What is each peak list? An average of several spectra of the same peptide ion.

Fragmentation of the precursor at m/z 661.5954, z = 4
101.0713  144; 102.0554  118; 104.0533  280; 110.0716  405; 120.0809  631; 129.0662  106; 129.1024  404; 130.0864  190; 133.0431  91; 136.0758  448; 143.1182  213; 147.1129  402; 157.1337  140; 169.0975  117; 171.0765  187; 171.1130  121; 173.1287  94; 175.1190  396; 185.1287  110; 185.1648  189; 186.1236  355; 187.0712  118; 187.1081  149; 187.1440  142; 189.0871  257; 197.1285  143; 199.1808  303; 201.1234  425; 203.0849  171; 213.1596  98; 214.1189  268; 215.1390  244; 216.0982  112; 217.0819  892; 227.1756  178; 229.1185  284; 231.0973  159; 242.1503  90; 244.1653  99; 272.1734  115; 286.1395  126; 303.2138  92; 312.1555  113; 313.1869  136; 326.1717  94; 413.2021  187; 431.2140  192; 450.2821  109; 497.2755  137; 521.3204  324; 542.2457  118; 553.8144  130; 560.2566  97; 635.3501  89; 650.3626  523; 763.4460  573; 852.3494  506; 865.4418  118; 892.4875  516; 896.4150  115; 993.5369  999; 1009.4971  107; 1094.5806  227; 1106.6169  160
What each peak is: y1 +K (147.1129) | y2 +R (303.2138) | y3 +F (450.2821) | y4 +A (521.3204) | y5 +E (650.3626) | y6 +L (763.4460) | y7 +E (892.4875) | y8 +T (993.5369) | y8^2 (497.2755) | y9 +I (1106.6169) | y9^2 (553.8144) | y1-H2O (129.1024) | y1-NH3 (130.0864) | int(TDIT) (431.2140) | imm. E (102.0554) | imm. M (104.0533) | imm. H (110.0716) | imm. F (120.0809)
Rank 1: VM[+15.9949]IPHVTHFDKTDITELEAFRK (strong, 90%)
Mods: oxidation on M2; Bond coverage: 9 of 21; Protein's organism: Escherichia coli

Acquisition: The material is from Escherichia coli. Peptides were fragmented with HCD.